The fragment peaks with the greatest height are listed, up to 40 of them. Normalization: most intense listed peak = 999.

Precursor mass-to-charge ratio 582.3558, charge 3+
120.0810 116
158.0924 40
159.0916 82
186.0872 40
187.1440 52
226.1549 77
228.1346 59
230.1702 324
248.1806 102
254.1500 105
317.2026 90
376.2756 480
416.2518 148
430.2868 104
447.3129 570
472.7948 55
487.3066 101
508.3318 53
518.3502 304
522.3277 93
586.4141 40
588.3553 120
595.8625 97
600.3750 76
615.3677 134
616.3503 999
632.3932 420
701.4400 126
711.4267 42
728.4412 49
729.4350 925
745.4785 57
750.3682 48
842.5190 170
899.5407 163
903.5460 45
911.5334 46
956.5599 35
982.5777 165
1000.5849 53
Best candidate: (+229.16)-SLGELIGTLNAAK(+229.16) [99%]
PTMs: a TMT 6/10/11-plex tag on the N-terminus and a TMT 6/10/11-plex tag on K13
Chemical formula: C72[13C]8H139N17[15N]2O23
Precursor mass error: -2.6 ppm
Source protein: Triosephosphate isomerase (TPI1, P60174)
Organism: Homo sapiens
Measured neutral mass: 1744.046 Da
Fragment matches: int NA-CO at 158.09; int NA at 186.09; int LN at 228.13; tag ion at 230.17; b(1) at 317.20; y(1) at 376.28; b(2) at 430.29; y(2) at 447.31; b(3) at 487.31; y(3) at 518.35; a(4) at 588.36; y(4)-NH3 at 615.37; b(4) at 616.35; y(4) at 632.39; a(5) at 701.44; b(5)-H2O at 711.43; b(5) at 729.44; y(5) at 745.48; b(6) at 842.52; b(7) at 899.54; y(7) at 903.55; b(8)-H2O at 982.58; b(8) at 1000.58

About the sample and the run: The material is from Homo sapiens. Experimental condition: material: lung tissue; clinical group: never-smoker lung adenocarcinoma without EGFR or ALK alteration; extract: tryptic peptides, high-pH reversed-phase fraction, global proteome; fraction: 1. The sample was digested using trypsin. Spectra were recorded on Q Exactive using HCD fragmentation.